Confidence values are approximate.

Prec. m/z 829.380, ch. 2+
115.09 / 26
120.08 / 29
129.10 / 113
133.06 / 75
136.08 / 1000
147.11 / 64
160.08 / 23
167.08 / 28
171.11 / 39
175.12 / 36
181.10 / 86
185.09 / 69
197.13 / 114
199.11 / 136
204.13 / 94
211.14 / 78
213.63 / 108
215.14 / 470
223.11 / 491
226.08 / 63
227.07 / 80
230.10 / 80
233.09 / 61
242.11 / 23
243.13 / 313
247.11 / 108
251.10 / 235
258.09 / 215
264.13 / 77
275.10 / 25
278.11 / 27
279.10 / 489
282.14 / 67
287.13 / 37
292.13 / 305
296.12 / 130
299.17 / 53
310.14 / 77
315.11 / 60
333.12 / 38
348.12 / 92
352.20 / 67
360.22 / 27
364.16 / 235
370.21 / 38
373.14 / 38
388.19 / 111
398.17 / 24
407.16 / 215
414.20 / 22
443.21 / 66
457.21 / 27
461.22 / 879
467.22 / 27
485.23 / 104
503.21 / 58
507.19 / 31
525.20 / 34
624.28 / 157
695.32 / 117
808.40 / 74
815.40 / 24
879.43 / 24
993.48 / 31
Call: SYDPTTNAIAYPC(cam)GK (0.99)
Mods: carbamidomethylation on C13
Elemental formula: C72H108N18O25S
Monoisotopic mass: 1656.7454 Da
Explained intensity: 64%
Cleavages seen: 10 of 14
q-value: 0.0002
Neutral mass: 1656.745 Da
Specificity: one end was not made by the enzyme
Fragment assignments: 129.10 [y1-H2O] | 136.08 [Y immonium] | 147.11 [y1] | 171.11 [internal-PT-CO] | 181.10 [internal-PT-H2O] | 199.11 [internal-PT] | 204.13 [y2] | 223.11 [a2] | 230.10 [internal-PC(cam)-CO] | 233.09 [b2-H2O] | 251.10 [b2] | 258.09 [internal-PC(cam)] | 279.10 [internal-YD] | 287.13 [internal-TNA] | 299.17 [internal-NAI] | 315.11 [internal-PC(cam)G] | 348.12 [b3-H2O] | 364.16 [y3] | 370.21 [internal-NAIA] | 388.19 [internal-TTNA] | 414.20 [internal-PTTN] | 443.21 [y4-H2O] | 461.22 [y4] | 485.23 [internal-PTTNA] | 624.28 [y5] | 695.32 [y6] | 808.40 [y7] | 879.43 [y8] | 993.48 [y9]

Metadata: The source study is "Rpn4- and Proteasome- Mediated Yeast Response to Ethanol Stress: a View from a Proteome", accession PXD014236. Sample organism: Saccharomyces cerevisiae. Sample conditions: medium: YPD. enzyme=trypsin. Source instrument: Q Exactive HF.